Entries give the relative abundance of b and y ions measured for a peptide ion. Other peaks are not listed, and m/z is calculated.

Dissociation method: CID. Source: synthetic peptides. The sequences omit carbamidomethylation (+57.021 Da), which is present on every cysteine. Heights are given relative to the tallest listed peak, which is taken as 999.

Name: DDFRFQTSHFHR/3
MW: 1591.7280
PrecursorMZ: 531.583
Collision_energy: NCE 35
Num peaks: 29
175.119 371 y1
230.127 33 y3 2+
231.061 59 b2
298.656 341 y4 2+
312.178 254 y2
341.153 29 b5 2+
342.172 115 y5 2+
378.130 103 b3
392.696 69 y6 2+
405.182 49 b6 2+
459.246 999 y3
499.222 500 b8 2+
534.231 20 b4
567.752 186 b9 2+
596.305 598 y4
608.310 159 y9 2+
641.286 212 b10 2+
681.844 293 y10 2+
683.337 329 y5
709.815 561 b11 2+
739.358 67 y11 2+
784.385 172 y6
809.358 112 b6
910.405 86 b7
912.443 18 y7
997.437 151 b8
1059.512 3 y8
1134.496 20 b9
1281.565 36 b10

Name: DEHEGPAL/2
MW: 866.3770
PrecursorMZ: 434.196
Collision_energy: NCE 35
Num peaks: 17
132.102 158 y1
203.139 46 y2
245.077 57 b2
256.093 3 b4 2+
300.192 56 y3
333.130 33 b6 2+
357.213 33 y4
368.648 308 b7 2+
376.682 260 y7 2+
382.136 117 b3
486.256 43 y5
511.178 36 b4
568.200 72 b5
623.315 70 y6
665.253 69 b6
736.290 999 b7
752.357 14 y7

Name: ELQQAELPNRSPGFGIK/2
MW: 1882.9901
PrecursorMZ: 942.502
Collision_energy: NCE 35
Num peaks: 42
317.218 38 y3
371.193 22 b3
431.251 2 y8 2+
464.287 51 y4
488.272 2 y9 2+
499.251 16 b4
521.308 23 y5
570.288 50 b5
590.309 3 b10 2+
593.341 40 y11 2+
618.361 202 y6
633.826 2 b11 2+
657.862 12 y12 2+
682.352 70 b12 2+
693.380 44 y13 2+
699.331 87 b6
705.393 83 y7
710.863 4 b13 2+
757.410 92 y14 2+
784.397 26 b14 2+
812.415 233 b7
812.908 233 b15 2+
861.494 80 y8
869.450 91 b16 2+
877.981 178 y16 2+
909.468 20 b8
975.537 35 y9
1023.511 6 b9
1072.590 999 y10
1179.612 97 b10
1185.674 333 y11
1266.644 224 b11
1314.716 172 y12
1363.696 8 b12
1385.754 126 y13
1420.718 36 b13
1513.812 42 y14
1567.786 88 b14
1624.808 41 b15
1641.871 5 y15
1737.892 63 b16
1754.955 1 y16

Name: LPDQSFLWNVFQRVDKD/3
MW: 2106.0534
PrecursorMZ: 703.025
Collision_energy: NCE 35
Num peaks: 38
211.144 16 b2
262.140 68 y2
326.171 22 b3
377.167 32 y3
380.701 5 y6 2+
454.230 75 b4
454.235 75 y7 2+
476.235 13 y4
503.769 26 y8 2+
541.262 27 b5
560.791 41 y9 2+
632.336 77 y5
653.831 140 y10 2+
688.330 189 b6
710.373 71 y11 2+
760.395 67 y6
783.907 229 y12 2+
801.414 101 b7
816.420 50 b13 2+
827.423 437 y13 2+
865.954 46 b14 2+
891.452 370 y14 2+
907.463 185 y7
923.468 328 b15 2+
948.966 999 y15 2+
987.493 85 b8
987.515 85 b16 2+
997.492 672 y16 2+
1006.532 43 y8
1101.536 70 b9
1120.575 35 y9
1200.605 31 b10
1306.654 15 y10
1347.673 3 b11
1419.738 4 y11
1475.732 3 b12
1566.806 4 y12
1845.928 1 b15

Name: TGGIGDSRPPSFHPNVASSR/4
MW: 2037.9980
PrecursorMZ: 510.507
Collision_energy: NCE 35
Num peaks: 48
159.076 135 b2
175.095 24 y3 2+
175.119 24 y1
216.098 306 b3
260.148 15 y5 2+
262.151 10 y2
317.169 9 y6 2+
329.182 402 b4
349.183 62 y3
365.696 431 y7 2+
372.685 57 b8 2+
386.203 39 b5
400.204 15 y11 3+
420.220 113 y4
421.212 50 b9 2+
432.555 22 y12 3+
434.225 27 y8 2+
437.214 35 b13 3+
484.588 107 y13 3+
501.230 760 b6
519.289 87 y5
551.275 13 y10 2+
564.281 17 b17 3+
588.262 19 b7
593.292 24 b18 3+
599.802 32 y11 2+
608.643 248 y17 3+
622.303 55 b19 3+
633.331 92 y6
646.657 999 y19 3+
648.328 250 y12 2+
655.318 274 b13 2+
703.844 4 b14 2+
726.379 16 y13 2+
730.384 185 y7
744.363 22 b8
769.895 11 y14 2+
810.400 71 b16 2+
827.408 10 y15 2+
841.416 2 b9
855.919 35 y16 2+
867.443 9 y8
889.434 11 b18 2+
1014.512 4 y9
1025.501 3 b11
1101.544 1 y10
1172.569 3 b12
1198.596 1 y11